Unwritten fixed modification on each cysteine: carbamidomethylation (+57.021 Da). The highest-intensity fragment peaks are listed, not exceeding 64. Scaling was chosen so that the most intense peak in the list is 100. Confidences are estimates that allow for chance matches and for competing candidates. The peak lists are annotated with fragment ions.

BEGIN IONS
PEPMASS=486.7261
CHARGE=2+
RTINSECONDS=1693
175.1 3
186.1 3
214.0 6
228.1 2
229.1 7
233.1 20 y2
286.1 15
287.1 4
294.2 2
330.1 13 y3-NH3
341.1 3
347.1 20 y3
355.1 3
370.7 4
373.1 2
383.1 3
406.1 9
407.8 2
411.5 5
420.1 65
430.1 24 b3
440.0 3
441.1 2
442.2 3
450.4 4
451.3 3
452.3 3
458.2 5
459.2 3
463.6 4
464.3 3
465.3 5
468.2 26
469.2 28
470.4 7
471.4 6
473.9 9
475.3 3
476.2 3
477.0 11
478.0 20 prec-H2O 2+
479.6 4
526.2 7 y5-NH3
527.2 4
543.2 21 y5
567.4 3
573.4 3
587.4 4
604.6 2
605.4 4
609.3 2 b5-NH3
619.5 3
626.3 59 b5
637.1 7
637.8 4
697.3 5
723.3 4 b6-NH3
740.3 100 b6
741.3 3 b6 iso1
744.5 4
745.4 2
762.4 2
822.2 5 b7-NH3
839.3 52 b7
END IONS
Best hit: WNEPVNVD
Probability: 98%
Theoretical neutral mass: 971.4349 Da
Precursor error: +2.9 ppm
Intensity explained: 52%
Protein match: Putative phthiocerol dimycocerosate transporter LppX (lppX, P9WK65)
Residues: 226-233

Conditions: The sample was obtained from Mycobacterium tuberculosis variant bovis BCG. Conditions of this sample: strain: BCG; material: membrane vesicles; extract: SDS-PAGE in-gel tryptic digest. The proteins were cleaved with trypsin. Instrument used: LTQ Orbitrap Velos Pro. Fragments were measured at unit resolution, so match them within 0.5 m/z.